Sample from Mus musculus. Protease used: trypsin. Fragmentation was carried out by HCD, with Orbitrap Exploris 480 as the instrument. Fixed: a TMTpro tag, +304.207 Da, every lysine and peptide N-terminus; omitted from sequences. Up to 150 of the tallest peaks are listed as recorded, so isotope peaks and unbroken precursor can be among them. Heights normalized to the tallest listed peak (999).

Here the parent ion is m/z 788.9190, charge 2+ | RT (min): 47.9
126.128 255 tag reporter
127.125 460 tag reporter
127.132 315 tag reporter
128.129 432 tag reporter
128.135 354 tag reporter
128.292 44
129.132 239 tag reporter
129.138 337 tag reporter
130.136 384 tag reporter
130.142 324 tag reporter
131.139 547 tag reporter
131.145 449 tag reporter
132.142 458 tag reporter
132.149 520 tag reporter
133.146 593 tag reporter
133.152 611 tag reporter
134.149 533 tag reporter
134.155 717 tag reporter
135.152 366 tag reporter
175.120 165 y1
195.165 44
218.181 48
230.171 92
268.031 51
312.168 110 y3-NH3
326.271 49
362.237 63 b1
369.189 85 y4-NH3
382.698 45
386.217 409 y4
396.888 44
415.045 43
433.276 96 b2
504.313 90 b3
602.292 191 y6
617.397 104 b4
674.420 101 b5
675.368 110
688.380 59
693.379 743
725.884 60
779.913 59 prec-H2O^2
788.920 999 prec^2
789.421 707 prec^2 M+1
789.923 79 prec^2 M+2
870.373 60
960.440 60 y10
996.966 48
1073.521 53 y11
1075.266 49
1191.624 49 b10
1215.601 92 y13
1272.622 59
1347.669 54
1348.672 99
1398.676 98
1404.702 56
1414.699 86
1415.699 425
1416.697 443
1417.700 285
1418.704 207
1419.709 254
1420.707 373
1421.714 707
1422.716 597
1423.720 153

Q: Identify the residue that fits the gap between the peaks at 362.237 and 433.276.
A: For a gap of 71.039, the match is alanine (A), with residue mass 71.037.

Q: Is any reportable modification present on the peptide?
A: No, none.

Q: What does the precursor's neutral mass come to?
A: A neutral mass of 1575.823 Da follows from (m/z − 1.00728) × 2.

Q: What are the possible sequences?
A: GAALGATESEGPGR, probability 99%

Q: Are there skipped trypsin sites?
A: None were missed.

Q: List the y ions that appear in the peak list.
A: y1, y4, y6, y10, y11 and y13.

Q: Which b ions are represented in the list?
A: b1, b2, b3, b4, b5 and b10.